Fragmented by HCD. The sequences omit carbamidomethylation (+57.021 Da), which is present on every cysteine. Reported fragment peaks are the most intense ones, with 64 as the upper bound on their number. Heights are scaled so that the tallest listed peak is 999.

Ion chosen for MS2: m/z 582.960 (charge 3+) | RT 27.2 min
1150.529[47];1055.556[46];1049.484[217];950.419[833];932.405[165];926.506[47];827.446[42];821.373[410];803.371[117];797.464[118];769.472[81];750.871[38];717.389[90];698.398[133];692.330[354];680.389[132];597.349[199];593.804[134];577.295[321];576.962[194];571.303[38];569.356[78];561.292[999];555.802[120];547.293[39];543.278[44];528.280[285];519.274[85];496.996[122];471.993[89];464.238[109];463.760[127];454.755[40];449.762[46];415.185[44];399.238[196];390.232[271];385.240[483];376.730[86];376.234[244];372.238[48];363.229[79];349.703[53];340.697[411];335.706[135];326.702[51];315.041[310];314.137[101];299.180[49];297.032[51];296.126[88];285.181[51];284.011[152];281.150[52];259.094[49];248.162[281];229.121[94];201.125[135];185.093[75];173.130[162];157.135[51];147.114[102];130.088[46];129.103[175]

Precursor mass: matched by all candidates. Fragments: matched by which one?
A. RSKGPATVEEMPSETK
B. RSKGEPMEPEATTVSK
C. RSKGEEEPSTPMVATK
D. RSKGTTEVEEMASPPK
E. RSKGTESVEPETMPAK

A, namely RSKGPATVEEMPSETK.

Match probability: 0.90
Marked peaks: 129.103 -> y1-H2O, 130.088 -> y1-NH3, 147.114 -> y1, 173.130 -> int TV-CO, 185.093 -> int PS, 201.125 -> int TV, 229.121 -> int VE, 248.162 -> y2, 259.094 -> int EE, 281.150 -> y5^2, 296.126 -> int PSE-H2O, 299.180 -> b6^2, 314.137 -> int PSE, 340.697 -> b7-H2O^2, 349.703 -> b7^2, 372.238 -> b3, 390.232 -> b8-H2O^2, 399.238 -> b8^2, 415.185 -> int PSET, 454.755 -> b9-H2O^2, 463.760 -> b9^2, 464.238 -> y4, 519.274 -> b10-H2O^2, 528.280 -> b10^2, 543.278 -> y5-H2O, 561.292 -> y5, 569.356 -> a6, 576.962 -> precursor-H2O^3, 577.295 -> precursor-NH3^3, 593.804 -> b11^2, 597.349 -> b6, 680.389 -> b7-H2O, 692.330 -> y6, 698.398 -> b7, 769.472 -> a8, 797.464 -> b8, 803.371 -> y7-H2O, 821.373 -> y7, 926.506 -> b9, 932.405 -> y8-H2O, 950.419 -> y8, 1049.484 -> y9, 1055.556 -> b10, 1150.529 -> y10